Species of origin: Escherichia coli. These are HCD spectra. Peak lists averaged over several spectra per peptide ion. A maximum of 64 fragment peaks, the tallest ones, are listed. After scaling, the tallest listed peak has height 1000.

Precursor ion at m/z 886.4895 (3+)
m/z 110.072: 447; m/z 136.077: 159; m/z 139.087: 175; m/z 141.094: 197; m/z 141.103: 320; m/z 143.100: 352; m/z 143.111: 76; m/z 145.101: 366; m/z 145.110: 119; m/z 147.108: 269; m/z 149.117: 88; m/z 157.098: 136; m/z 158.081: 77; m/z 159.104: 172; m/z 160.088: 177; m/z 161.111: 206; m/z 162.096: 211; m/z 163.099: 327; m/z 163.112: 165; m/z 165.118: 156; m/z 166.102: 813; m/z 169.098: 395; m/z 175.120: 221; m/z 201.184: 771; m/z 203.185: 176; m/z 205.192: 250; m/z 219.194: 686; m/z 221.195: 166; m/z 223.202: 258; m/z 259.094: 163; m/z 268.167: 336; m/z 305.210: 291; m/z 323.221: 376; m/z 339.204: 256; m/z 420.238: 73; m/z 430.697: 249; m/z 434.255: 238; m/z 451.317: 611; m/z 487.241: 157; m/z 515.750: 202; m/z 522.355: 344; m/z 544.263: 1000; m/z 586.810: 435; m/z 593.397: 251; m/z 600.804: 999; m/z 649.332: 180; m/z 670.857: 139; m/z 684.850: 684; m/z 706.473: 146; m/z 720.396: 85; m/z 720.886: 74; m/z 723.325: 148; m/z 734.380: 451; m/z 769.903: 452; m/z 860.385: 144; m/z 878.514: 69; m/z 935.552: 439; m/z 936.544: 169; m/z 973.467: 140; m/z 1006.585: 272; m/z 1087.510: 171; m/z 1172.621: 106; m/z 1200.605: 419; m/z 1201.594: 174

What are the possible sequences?
* [iTRAQ8plex]-EC[Carbamidomethyl]EHLGGLPAVALAGGDLAAK[iTRAQ8plex] (confidence 0.99)

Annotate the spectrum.
b7 2+	544.263
b8 2+	600.804
b10 2+	684.850
y1	451.317
b12 2+	769.903
b11 2+	734.380
Imm-H	110.072
y7	935.552
b8	1200.605
internal-PA	169.098
y2	522.355
internal-GLP	268.167
internal-PA-CO	141.103
tag ion	305.210
y8	1006.585
internal-GLPA	339.204
y3	593.397
b4 2+	430.697
b1	434.255
b6 2+	515.750
b9 2+	649.332
b8 M+1	1201.594
b7	1087.510
y7 M+1	936.544
b5 2+	487.241
b3	723.325
y4	706.473
b4	860.385
b5	973.467
y6	878.514

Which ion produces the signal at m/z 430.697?
At m/z 430.697: b4 2+, corresponding to the first 4 residues (ECEH), charge 2+.

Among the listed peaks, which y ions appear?
y1, y2, y3, y4, y6, y7 and y8.

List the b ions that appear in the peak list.
b1, b3, b4, b5, b6, b7, b8, b9, b10, b11 and b12.